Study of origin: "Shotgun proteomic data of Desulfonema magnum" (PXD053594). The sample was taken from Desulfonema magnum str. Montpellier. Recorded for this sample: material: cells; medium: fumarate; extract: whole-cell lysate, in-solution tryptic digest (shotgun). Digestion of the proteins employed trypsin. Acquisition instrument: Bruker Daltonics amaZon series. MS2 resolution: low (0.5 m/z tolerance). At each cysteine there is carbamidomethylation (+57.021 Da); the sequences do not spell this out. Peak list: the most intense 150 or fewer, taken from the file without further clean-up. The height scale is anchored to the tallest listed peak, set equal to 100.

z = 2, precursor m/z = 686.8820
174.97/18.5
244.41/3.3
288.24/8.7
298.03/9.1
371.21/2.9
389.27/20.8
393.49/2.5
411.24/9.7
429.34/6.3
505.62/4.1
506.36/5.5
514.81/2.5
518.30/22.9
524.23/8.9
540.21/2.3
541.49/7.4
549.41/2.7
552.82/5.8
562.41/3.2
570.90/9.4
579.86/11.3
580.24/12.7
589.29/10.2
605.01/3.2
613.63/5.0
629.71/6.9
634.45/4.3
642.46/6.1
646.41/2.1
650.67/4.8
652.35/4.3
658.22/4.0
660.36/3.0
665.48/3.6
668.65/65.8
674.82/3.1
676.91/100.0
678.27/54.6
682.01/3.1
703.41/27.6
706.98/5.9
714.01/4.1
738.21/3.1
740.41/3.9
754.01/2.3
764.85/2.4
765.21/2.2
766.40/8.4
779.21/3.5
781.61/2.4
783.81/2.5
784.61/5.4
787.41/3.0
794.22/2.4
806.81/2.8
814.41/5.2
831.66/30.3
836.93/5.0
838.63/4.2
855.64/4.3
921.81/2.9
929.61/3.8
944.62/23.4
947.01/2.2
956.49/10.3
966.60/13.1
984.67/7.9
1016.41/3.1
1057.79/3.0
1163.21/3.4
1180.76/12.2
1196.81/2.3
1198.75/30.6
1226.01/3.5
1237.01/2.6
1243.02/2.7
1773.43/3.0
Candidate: ITTILQNAETIR (99%)
Elemental formula: C59H105N17O20
Monoisotopic mass: 1371.7722 Da
Precursor error: -16.5 ppm
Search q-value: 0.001
Taxon: Desulfonema magnum
Measured neutral mass: 1371.749 Da
Residues whose order the peaks leave open: I1-T2, T3-I4, T10-I11
Marked peaks: y(1) (174.97), y(2) or a(3) (288.24), b(3)-H2O (298.03), y(3)-H2O (371.21), y(3) (389.27), b(4)-H2O (411.24), b(4) (429.34), y(4) (518.30), b(5)-H2O (524.23), y(10)-H2O++ (570.90), y(10)++ (580.24), y(5) (589.29), a(6) (642.46), b(6)-H2O (652.35), prec-H2O++ (678.27), y(6) (703.41), b(7)-H2O (766.40), b(7) (784.61), y(7)-NH3 (814.41), y(7) (831.66), b(8)-NH3 (838.63), b(8) (855.64), y(8) (944.62), a(9) (956.49), b(9)-H2O (966.60), b(9) (984.67), b(11)-H2O (1180.76), b(11) (1198.75)